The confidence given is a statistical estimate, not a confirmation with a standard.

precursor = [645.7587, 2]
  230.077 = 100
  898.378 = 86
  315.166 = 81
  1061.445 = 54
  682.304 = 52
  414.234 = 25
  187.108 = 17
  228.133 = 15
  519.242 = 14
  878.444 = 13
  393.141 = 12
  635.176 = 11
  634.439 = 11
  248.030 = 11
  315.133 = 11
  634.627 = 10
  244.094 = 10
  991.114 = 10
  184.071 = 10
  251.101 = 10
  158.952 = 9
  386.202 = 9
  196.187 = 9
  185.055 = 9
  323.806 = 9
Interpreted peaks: y4 (519.242), y5 +Y (682.304), y7 +SE (898.378), y8 +Y (1061.445), b2 +ND (230.077), b3 +Y (393.141), y3-H2O (386.202), int DQ (244.094), int YS (251.101)
Likeliest peptide: NDYSEYDQEK
Conf.: strong, 90%
Modifications: none; Calculated monoisotopic mass: 1289.5048 Da; Error: -1.5 ppm; Explained intensity: 57%; Backbone bonds with an ion: 4 of 9; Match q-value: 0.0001; Taxon: Caenorhabditis elegans; Measured neutral mass: 1289.503 Da; Residues the ladder does not order: N1-D2, S4-E5, D7-K10

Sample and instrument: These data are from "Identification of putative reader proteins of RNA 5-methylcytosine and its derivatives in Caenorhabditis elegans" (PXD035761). The biological source of the sample is Caenorhabditis elegans. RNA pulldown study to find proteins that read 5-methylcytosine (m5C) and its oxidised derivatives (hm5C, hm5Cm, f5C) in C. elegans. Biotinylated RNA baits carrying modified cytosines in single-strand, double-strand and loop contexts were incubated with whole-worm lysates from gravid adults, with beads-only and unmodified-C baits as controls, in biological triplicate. Experimental condition: material: whole worm lysate, RNA bait pulldown; time: gravid adult; medium: NGM plates with E. coli HB101. The sample was digested using trypsin. The measurements were made on Q Exactive. These are deconvoluted peaks, so an ion of higher charge, the precursor included, can appear at its 1+ m/z.